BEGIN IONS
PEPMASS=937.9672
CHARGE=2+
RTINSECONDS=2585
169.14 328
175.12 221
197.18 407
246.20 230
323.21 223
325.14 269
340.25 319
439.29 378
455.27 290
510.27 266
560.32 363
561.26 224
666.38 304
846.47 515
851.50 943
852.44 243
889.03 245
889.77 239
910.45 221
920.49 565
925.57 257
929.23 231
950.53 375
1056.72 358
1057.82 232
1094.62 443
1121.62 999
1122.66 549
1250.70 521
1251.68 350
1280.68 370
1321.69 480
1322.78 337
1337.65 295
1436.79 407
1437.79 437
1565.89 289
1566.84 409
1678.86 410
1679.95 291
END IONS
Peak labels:
- 169.14: a2
- 175.12: y1
- 197.18: b2
- 439.29: y3 or b4
- 510.27: y4
- 666.38: y6
- 851.50: y8
- 852.44: y8+i
- 925.57: b9
- 929.23: precursor-H2O²⁺
- 950.53: y9
- 1121.62: y11
- 1122.66: y11+i
- 1250.70: y12
- 1251.68: y12+i
- 1321.69: y13
- 1322.78: y13+i
- 1337.65: a14
- 1436.79: y14 or b15
- 1565.89: y15
- 1678.86: y16
- 1679.95: y16+i
Potential peptides: {"VPLEDAEGNVGQGVATYR": 0.99}
Formula: C80H127N23O29
Theoretical neutral mass: 1873.9170 Da
Bond coverage: 10 of 17
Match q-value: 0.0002
From protein: Heat shock 70 kDa protein, putative (Tb07.29K4.60, Q57VU9)
Organism: Trypanosoma brucei
Neutral mass: 1873.920 Da
Order not fixed by the main ion series: V1-P2, E4-D5, G8-N9, G11-Q12, G13-V14, A15-Y17

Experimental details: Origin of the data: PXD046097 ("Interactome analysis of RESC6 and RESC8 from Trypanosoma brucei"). Derived from Trypanosoma brucei. Sample conditions: strain: procyclic form 29-13; material: mitochondrial extract; extract: streptavidin pulldown of biotinylated proteins; genotype: RESC6-TurboID, RESC14 RNAi. For digestion, trypsin was used. How were the spectra acquired? On Orbitrap Fusion Lumos, using HCD. Fragments were measured at unit resolution, so match them within 0.5 m/z.